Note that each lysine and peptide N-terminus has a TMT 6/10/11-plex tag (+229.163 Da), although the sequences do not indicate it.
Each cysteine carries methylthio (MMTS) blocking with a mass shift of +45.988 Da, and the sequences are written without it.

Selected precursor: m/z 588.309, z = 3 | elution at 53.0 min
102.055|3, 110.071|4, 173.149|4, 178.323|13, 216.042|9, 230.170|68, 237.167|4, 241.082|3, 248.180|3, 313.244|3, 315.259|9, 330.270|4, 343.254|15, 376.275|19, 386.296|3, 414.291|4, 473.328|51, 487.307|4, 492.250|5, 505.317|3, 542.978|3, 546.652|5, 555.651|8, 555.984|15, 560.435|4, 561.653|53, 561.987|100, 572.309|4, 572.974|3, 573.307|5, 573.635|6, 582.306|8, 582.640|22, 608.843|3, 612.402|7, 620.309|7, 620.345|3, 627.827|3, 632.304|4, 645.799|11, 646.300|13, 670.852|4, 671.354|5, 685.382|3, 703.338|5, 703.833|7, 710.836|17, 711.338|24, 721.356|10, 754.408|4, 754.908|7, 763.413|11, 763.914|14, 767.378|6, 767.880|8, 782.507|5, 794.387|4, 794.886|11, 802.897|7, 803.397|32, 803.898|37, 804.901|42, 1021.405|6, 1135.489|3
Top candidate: ICQTY[+79.9663]GLRPK (0.99)
Elemental formula: C69[13C]8H130N17[15N]2O21PS2
Monoisotopic mass: 1761.9077 Da
Bond coverage: 7 of 9
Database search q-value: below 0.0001
Source protein: Alpha-actinin-3 (Actn3, O88990)
Taxon: Mus musculus
Measured neutral mass: 1761.905 Da
Order not shown by the fragments: Y5-G6, L7-R8
Peak assignments: 216.04 is imm Y(ph); 230.17 is whole tag; 237.17 is y2++; 315.26 is a1+; 343.25 is b1+; 376.28 is y1+; 473.33 is y2+; 492.25 is b2+; 555.65 is prec-H3PO4+++; 555.98 is prec-H3PO4+++ isotope; 572.31 is y7++; 582.31 is prec-H2O+++; 612.40 is y3-NH3+; 620.31 is b3+; 627.83 is y8-NH3++; 645.80 is b8++; 646.30 is b8++ isotope; 710.84 is y9++; 711.34 is y9++ isotope; 721.36 is b4+; 782.51 is y5-NH3+; 1021.41 is b6+

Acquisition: The sample was obtained from Mus musculus. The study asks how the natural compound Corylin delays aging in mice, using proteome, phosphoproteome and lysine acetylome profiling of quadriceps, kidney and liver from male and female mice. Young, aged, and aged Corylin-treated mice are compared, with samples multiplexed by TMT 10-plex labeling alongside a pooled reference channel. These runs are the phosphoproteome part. The sample: strain: C57BL/6J; material: quadriceps muscle; extract: TiO2 phosphopeptide enrichment (acetyl-lysine flow-through); sex: female; mixed groups: young, aged, aged + Corylin, pooled reference. Peptides were generated by digestion with trypsin. Recorded on Orbitrap Fusion Lumos.